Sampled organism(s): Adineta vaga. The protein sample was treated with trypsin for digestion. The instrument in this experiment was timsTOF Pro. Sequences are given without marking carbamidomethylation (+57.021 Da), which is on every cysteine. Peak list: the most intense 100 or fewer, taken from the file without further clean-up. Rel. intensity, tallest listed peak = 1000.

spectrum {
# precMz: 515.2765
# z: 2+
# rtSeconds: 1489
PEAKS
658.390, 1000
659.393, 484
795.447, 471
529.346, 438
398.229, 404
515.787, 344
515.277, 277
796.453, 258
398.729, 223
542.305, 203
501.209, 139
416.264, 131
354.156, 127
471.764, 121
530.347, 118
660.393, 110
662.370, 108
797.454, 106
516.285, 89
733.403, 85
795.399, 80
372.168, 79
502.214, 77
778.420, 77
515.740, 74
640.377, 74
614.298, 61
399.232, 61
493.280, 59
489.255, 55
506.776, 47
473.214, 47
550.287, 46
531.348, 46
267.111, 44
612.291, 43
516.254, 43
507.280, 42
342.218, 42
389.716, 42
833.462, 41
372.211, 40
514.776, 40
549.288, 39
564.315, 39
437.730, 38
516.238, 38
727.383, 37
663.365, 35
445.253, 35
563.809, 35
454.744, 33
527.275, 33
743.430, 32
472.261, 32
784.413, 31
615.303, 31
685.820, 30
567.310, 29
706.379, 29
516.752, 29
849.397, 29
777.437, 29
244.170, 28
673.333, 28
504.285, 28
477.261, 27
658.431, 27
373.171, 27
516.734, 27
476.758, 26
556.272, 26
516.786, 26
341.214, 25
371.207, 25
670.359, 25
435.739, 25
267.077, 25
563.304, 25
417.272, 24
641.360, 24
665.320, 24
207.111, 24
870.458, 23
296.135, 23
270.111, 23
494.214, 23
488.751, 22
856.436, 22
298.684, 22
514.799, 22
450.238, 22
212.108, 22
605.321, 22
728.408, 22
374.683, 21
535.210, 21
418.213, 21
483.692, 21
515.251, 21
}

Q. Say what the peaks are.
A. 658.390 y5, 659.393 y5 13C, 795.447 y6, 529.346 y4, 398.229 y6²⁺, 515.277 precursor²⁺, 796.453 y6 13C, 398.729 y6²⁺ 13C, 501.209 b4, 416.264 y3, 354.156 b3-H2O, 471.764 y7²⁺, 530.347 y4 13C, 660.393 y5 13C2, 797.454 y6 13C2, 372.168 b3, 502.214 b4 13C, 778.420 y6-NH3, 640.377 y5-H2O, 614.298 b5, 399.232 y6²⁺ 13C2, 493.280 internal HELL, 473.214 a4, 531.348 y4 13C2, 267.111 internal HE, 389.716 y6-NH3²⁺, 727.383 b6, 615.303 b5 13C, 777.437 y6-H2O, 373.171 b3 13C, 417.272 y3 13C, 641.360 y5-NH3, 207.111 a2

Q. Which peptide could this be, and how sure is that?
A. SFHELLQR (confident, 99%)